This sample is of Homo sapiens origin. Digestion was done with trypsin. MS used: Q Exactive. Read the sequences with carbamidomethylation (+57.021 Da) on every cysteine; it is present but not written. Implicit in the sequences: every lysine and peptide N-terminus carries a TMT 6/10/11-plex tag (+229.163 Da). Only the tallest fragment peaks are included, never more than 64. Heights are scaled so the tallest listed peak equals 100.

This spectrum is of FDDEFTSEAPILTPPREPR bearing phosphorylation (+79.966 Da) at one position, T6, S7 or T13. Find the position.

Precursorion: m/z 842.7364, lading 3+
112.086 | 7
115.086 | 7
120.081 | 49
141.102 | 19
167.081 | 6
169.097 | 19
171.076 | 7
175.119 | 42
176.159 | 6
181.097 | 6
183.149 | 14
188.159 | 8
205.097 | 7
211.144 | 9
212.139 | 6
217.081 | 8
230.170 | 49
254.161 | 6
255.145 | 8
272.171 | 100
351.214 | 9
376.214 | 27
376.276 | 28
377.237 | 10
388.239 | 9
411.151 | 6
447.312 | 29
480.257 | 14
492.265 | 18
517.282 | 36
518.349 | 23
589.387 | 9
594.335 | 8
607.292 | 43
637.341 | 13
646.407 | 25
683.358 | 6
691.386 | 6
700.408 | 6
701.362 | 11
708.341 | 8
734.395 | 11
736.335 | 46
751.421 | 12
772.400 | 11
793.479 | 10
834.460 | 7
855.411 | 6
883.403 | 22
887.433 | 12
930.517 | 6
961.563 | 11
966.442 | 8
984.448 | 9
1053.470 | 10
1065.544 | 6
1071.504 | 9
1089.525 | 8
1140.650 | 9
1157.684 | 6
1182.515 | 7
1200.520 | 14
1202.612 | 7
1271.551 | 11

The peptide is FDDEFTSEAPILT[+79.9663]PPREPR, with the modification on T13. Checked against b8 at 1200.520 and b9 at 1271.551: T13 fits, no fit for S7. Agreement with b6 at 984.448, b8 at 1200.520 and b9 at 1271.551 is found for T13 but not for T6.

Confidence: 99%
Peak identities: 112.086 imm(R-NH3); 120.081 imm(F); 141.102 int(AP-CO); 169.097 int(AP); 175.119 y1; 183.149 int(PI-CO); 211.144 int(PI); 217.081 int(SE); 230.170 tag ion; 254.161 y2-H2O; 255.145 y2-NH3; 272.171 y2; 351.214 int(PPR); 376.214 y6^2; 377.237 b1; 480.257 int(PPRE); 492.265 b2; 607.292 b3; 637.341 y5-NH3; 708.341 a4; 734.395 y6-NH3; 736.335 b4; 751.421 y6; 834.460 y7-H3PO4; 855.411 a5; 883.403 b5; 887.433 y15-NH3^2; 966.442 b6-H2O; 984.448 b6; 1053.470 b7-H2O; 1157.684 y10-H3PO4; 1182.515 b8-H2O; 1200.520 b8; 1271.551 b9